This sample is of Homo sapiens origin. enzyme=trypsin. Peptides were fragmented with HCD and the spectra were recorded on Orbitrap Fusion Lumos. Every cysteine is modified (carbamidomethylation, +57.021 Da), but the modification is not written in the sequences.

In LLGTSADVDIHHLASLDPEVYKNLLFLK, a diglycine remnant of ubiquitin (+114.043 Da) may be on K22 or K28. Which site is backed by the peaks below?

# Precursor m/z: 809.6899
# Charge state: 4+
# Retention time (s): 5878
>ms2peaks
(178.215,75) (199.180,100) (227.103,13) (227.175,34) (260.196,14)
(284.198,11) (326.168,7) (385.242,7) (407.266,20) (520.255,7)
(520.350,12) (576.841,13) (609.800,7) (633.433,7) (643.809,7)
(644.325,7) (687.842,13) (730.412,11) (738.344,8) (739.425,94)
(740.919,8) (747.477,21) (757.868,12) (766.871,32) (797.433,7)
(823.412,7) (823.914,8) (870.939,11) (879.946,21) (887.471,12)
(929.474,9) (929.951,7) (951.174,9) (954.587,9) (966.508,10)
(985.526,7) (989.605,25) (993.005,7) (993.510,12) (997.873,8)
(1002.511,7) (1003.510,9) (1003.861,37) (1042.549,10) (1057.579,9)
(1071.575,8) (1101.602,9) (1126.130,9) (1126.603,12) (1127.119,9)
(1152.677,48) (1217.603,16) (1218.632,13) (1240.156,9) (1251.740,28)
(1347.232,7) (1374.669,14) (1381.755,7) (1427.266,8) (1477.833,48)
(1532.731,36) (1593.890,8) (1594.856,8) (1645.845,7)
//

K22 carries the modification: LLGTSADVDIHHLASLDPEVYK[+114.0429]NLLFLK. A modification at K22 accounts for y2 at 260.196, y3 at 407.266 and y4 at 520.350, whereas one at K28 does not.

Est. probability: 98%
Peak identities:
| m/z | ion |
|---|---|
| 260.196 | y2 +LK |
| 407.266 | y3 +F |
| 520.350 | y4 +L |
| 633.433 | y5 +L |
| 747.477 | y6 +N |
| 989.605 | y7 +K[+114.0429] |
| 1152.677 | y8 +Y |
| 576.841 | y8++ |
| 1251.740 | y9 +V |
| 1477.833 | y11 +PE |
| 739.425 | y11++ |
| 1057.579 | y17++ |
| 1126.130 | y18++ +H |
| 1240.156 | y20++ +DI |
| 1347.232 | y22++ +DV |
| 951.174 | y24+++ +SA |
| 1003.861 | y26+++ +GT |
| 227.175 | b2 +LL |
| 284.198 | b3 +G |
| 385.242 | b4 +T |
| 985.526 | b10 |
| 879.946 | b17++ |
| 993.005 | b19++ +PE |
| 1042.549 | b20++ +V |
| 730.412 | y11-H2O++ |
| 870.939 | b17-H2O++ |
| 199.180 | a2 |
| 227.103 | int. PE |
| 326.168 | int. LDP |
| 520.255 | int. YK[+114.0429]N |
| 993.510 | b19++ M+1 |